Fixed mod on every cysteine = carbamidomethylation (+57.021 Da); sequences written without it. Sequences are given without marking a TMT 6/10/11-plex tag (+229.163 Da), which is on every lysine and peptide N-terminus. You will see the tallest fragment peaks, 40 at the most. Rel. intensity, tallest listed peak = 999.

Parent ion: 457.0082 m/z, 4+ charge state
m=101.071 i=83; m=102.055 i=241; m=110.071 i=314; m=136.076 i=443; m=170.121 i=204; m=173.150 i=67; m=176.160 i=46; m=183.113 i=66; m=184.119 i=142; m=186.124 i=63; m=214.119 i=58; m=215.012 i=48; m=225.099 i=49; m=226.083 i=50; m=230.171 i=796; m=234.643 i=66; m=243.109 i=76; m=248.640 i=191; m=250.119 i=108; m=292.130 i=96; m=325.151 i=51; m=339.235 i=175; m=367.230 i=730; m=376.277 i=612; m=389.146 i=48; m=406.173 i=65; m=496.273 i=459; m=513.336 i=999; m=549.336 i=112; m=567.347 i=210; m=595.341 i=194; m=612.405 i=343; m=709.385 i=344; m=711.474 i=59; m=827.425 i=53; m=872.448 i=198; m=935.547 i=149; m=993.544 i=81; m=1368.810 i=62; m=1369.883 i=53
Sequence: HEVNYQNVVHK (confidence 0.99)
Mods: only the fixed ones
Molecular formula: C76[13C]8H131N21[15N]2O22
Calculated monoisotopic mass: 1824.0048 Da
Precursor mass error: -0.6 ppm
Bonds covered: 9 of 10
Source protein: Zinc finger MYM-type protein 4 (ZMYM4, Q5VZL5)
Position in protein: 455-465
Species: Homo sapiens
Stretches of unproven order: Q6-N7
Ion assignments: 376.277 is y1 +K; 513.336 is y2 +H; 612.405 is y3 +V; 711.474 is y4 +V; 367.230 is b1 +H; 184.119 is b1²⁺; 496.273 is b2 +E; 248.640 is b2²⁺; 595.341 is b3 +V; 709.385 is b4 +N; 872.448 is b5 +Y; 339.235 is a1; 567.347 is a3; 186.124 is int VN-CO; 214.119 is int VN; 243.109 is int QN; 292.130 is int YQ; 406.173 is int NYQ; 101.071 is Imm-Q; 102.055 is Imm-E; 110.071 is Imm-H; 136.076 is Imm-Y; 230.171 is whole tag

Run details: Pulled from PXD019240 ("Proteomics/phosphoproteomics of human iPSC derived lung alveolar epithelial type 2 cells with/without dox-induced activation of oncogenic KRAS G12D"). Organism: Homo sapiens. Sample details: strain: iPSC line with NKX2-1 GFP and SFTPC tdTomato reporters; material: iPSC-derived alveolar epithelial type 2 cells; genotype: doxycycline-inducible KRAS G12D in AAVS1; extract: whole proteome; tmt mix: doxycycline vs vehicle. The proteins underwent trypsin digestion. The data come from Q Exactive HF-X. Fragment m/z values are singly charged equivalents where a charge could be assigned, and as recorded otherwise.